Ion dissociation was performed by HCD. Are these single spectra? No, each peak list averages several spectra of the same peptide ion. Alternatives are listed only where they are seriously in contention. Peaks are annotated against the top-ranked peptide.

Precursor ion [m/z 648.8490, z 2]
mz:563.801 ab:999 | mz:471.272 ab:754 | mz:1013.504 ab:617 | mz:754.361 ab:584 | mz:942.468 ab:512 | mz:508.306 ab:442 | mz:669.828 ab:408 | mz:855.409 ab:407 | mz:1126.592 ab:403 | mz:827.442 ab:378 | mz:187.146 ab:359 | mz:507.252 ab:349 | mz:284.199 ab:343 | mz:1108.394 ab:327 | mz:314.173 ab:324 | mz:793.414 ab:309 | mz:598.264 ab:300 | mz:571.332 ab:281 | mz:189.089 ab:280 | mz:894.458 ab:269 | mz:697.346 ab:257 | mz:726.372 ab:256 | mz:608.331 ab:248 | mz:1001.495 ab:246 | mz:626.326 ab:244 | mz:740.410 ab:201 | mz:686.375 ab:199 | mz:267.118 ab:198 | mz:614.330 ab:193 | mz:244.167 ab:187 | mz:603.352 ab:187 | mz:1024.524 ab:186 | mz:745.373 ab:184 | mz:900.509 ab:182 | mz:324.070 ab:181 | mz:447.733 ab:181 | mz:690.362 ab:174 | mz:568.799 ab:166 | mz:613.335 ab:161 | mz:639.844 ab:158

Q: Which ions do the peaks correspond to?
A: 603.352: y5 | 740.410: y6 +H | 827.442: y7 +S | 942.468: y8 +D | 1013.504: y9 +A | 1126.592: y10 +L | 563.801: y10++ | 613.335: y11++ +V | 284.199: b3 +AVL | 639.844: prec-H2O++

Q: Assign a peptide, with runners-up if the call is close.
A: AVLADSHDISLR
Confidence: confident, 99%
Runners-up: none

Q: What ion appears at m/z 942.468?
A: Peak m/z 942.468 -> y8: the last 8 residues (DSHDISLR), charge 1+.

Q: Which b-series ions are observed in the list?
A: b3.